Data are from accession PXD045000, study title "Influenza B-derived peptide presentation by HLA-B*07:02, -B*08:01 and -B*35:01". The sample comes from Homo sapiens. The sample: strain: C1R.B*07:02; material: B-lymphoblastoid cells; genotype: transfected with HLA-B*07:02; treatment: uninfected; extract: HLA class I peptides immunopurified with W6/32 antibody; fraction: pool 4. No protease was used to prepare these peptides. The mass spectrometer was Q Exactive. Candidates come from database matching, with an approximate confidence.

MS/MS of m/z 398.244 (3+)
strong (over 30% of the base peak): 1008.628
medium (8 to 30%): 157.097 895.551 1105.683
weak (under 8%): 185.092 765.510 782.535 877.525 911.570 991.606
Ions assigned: 157.097 [a2], 185.092 [b2], 765.510 [y6-NH3], 782.535 [y6], 911.570 [y7], 991.606 [y8-NH3], 1008.628 [y8], 1105.683 [y9]
Candidate peptides:
1. SPPELKRPRL - highly likely, 90%
Mods: none; Molecular formula: C53H93N17O14; Calculated mass: 1191.7088 Da; Explained intensity: 88%; Cleavages seen: 4 of 9; Species: Homo sapiens; Measured neutral mass: 1191.710 Da